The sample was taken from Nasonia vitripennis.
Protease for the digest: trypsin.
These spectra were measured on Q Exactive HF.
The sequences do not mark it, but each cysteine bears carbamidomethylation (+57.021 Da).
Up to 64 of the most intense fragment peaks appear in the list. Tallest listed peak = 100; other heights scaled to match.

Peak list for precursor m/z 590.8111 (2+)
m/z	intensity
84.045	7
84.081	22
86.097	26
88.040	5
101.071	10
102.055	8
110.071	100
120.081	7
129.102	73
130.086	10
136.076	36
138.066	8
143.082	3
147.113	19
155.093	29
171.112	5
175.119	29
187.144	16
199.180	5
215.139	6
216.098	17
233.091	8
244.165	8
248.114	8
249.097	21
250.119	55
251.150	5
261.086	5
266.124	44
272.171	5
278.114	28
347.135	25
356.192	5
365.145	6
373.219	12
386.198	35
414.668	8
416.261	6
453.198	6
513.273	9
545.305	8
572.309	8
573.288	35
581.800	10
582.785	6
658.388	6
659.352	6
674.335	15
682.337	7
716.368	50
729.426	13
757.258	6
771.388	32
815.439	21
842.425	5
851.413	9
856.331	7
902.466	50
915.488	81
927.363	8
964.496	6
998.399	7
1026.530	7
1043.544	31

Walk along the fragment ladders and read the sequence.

Precursor at m/z 590.8111 and 2+, hence neutral mass 1179.608 Da.

The y-ion series, read from the C-terminus, with a start of 19.018 (water plus a proton):
y1 175.119: +156.101 = R
y3 416.261: +241.142 = a gap that could be L/I + Q
y4 545.305: +129.044 = E
y5 658.388: +113.083 = L/I
y6 729.426: +71.038 = A
y(n) 915.488: +186.062 = a gap that could be W, or A + D, or E + G
y(n) 1043.544: +128.056 = Q
Going from the last y ion to the whole peptide (MH+): 137.07 = H

From these steps alone: HQ(186.062 Da)ALE(241.142 Da)R. Mass does not tell L from I, so L stands for either.

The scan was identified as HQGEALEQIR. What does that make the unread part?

186.062 = GE (calculated 186.064)
241.142 = QI (calculated 241.143)
Calculated mass 1179.600 Da; observed 1179.608 Da.

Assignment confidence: highly likely
Assigned peaks:
y1: 175.119
y3: 416.261
y4: 545.305
y5: 658.388
y6: 729.426
y8: 915.488
y9: 1043.544
b2: 266.124
y9-NH3: 1026.530
y9-H2O++: 513.273
b2-H2O: 248.114
b2-NH3: 249.097
p-H2O++: 581.800
Imm-E-H2O: 84.045
Imm-L/I: 86.097
Imm-Q: 101.071
Imm-E: 102.055
Imm-H: 110.071